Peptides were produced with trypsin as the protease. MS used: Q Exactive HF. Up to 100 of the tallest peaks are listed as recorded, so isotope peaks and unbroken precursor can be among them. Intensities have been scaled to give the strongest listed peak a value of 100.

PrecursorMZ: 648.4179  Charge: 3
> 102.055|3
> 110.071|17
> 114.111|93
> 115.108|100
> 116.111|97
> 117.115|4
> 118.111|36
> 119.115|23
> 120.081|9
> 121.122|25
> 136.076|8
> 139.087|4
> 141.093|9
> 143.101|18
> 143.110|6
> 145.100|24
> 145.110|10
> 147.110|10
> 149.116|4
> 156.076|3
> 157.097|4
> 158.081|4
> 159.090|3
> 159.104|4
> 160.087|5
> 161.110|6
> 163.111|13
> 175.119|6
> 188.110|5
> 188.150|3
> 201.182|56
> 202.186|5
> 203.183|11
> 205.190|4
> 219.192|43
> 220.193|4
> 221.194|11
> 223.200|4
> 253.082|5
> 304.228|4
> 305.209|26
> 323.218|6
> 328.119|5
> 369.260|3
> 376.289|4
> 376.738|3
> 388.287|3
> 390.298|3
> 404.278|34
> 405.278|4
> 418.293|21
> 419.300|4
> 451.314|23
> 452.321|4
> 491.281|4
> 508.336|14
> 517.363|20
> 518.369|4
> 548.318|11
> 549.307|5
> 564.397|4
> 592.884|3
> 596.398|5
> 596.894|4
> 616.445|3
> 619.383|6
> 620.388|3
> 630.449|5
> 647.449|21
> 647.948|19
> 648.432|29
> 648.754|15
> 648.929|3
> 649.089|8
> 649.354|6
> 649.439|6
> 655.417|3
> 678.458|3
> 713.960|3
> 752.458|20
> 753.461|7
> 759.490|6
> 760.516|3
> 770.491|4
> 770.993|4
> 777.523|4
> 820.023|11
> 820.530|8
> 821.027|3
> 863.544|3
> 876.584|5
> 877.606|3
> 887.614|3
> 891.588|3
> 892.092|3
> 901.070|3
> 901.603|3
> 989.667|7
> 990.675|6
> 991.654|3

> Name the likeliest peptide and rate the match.
1. [iTRAQ8plex]-VIIEK[iTRAQ8plex]PFGK[iTRAQ8plex], high, 99%

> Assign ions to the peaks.
102.055  immonium E
114.111  tag reporter
115.108  tag reporter
116.111  tag reporter
117.115  tag reporter
118.111  tag reporter
119.115  tag reporter
121.122  tag reporter
376.289  a1
376.738  y4^2+
404.278  b1
405.278  b1 isotope
451.314  y1
452.321  y1 isotope
508.336  y2
517.363  b2
518.369  b2 isotope
592.884  y5^2+
596.398  b5^2+
630.449  b3
655.417  y3
713.960  y7^2+
752.458  y4
753.461  y4 isotope
759.490  b4
770.491  y8^2+
770.993  y8^2+ isotope

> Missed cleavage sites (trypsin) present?
No.

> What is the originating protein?
Glucose-6-phosphate 1-dehydrogenase (A0A5P9Q3T7), residues 176 to 184; number of other genes with the same peptide: 2.

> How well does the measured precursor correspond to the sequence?
The m/z should be 648.4201 in theory, so the error is -3.3 ppm.